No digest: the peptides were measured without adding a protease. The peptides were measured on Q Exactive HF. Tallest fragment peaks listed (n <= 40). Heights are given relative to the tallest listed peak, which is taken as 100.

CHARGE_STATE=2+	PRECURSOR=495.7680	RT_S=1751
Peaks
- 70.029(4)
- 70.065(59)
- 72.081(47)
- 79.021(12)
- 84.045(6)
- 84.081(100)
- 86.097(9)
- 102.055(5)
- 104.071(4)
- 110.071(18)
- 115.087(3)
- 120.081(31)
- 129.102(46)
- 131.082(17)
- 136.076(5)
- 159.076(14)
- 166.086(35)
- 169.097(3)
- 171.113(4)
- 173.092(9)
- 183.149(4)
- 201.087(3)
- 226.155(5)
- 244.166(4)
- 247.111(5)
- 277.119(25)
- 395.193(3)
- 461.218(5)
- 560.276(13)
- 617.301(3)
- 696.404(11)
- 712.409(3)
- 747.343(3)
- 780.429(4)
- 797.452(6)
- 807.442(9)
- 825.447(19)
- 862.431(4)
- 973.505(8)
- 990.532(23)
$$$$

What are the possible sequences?
KSKSPPAEF - 0.99

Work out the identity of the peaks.
166.086 is y(1)+ +F, 560.276 is y(5)+, 862.431 is y(8)+ +SKS, 696.404 is b(7)+, 825.447 is b(8)+ +E, 277.119 is y(2)-H2O+, 807.442 is b(8)-H2O+, 797.452 is a(8)+, 990.532 is precursor+, 395.193 is int(PPAE), 70.065 is immonium P, 84.045 is immonium E-H2O, 84.081 is immonium K-NH3, 102.055 is immonium E, 120.081 is immonium F

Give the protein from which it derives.
Tyrosine-protein kinase JAK2 (JAK2, O60674, Homo sapiens), residues 1053 to 1061.